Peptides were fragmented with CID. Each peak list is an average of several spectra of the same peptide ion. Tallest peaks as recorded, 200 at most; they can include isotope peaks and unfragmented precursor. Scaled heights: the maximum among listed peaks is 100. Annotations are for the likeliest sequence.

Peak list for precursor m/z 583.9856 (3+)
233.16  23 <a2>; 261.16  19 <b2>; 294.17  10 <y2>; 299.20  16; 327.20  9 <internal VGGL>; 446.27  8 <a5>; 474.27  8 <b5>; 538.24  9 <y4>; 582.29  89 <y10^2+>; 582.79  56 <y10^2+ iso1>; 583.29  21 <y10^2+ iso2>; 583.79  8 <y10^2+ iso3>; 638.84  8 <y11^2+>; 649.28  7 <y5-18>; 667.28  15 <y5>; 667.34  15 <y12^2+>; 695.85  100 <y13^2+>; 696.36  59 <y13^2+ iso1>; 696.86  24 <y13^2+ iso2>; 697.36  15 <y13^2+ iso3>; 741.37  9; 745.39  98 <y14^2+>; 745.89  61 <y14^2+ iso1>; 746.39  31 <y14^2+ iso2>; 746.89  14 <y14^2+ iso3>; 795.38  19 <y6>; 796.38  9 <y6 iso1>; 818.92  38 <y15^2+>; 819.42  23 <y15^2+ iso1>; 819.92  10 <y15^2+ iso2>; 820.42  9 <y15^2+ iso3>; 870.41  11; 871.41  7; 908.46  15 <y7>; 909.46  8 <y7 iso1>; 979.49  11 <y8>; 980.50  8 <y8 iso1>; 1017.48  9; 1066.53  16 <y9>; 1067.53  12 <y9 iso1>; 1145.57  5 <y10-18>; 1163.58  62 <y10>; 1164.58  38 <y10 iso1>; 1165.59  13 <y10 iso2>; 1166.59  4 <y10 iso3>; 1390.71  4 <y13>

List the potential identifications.
IFVGGLPSALKEDEFK
Reliability: firm, 99%
Next best: nothing close

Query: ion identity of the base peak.
m/z 695.85 is y13^2+: the last 13 residues (GGLPSALKEDEFK), charge 2+.

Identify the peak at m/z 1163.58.
Assignment for m/z 1163.58: y10, i.e. the last 10 residues (PSALKEDEFK), charge 1+.

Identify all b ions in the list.
b2 and b5.

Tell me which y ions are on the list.
y2, y4, y5, y6, y7, y8, y9, y10, y11, y12, y13, y14 and y15.